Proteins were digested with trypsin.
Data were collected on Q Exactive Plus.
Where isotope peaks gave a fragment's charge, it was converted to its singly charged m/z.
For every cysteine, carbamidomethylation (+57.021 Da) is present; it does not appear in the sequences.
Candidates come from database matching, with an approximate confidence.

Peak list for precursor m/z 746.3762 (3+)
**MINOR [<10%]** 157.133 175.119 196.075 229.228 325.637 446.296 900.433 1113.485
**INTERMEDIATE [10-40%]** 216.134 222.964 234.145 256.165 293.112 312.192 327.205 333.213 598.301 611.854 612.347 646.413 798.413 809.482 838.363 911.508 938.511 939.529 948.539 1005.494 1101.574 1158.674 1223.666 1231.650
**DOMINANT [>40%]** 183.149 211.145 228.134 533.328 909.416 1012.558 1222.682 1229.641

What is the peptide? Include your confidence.
VQYAFDNAVGAYEYISLVSK (0.99)

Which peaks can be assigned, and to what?
228.134	b2
1229.641	y11
909.416	b8
533.328	y5
1101.574	y9
234.145	y2
293.112	internal YE
809.482	y7
938.511	y8
1005.494	y18(2+)
216.134	y2-H2O
333.213	y3
646.413	y6
446.296	y4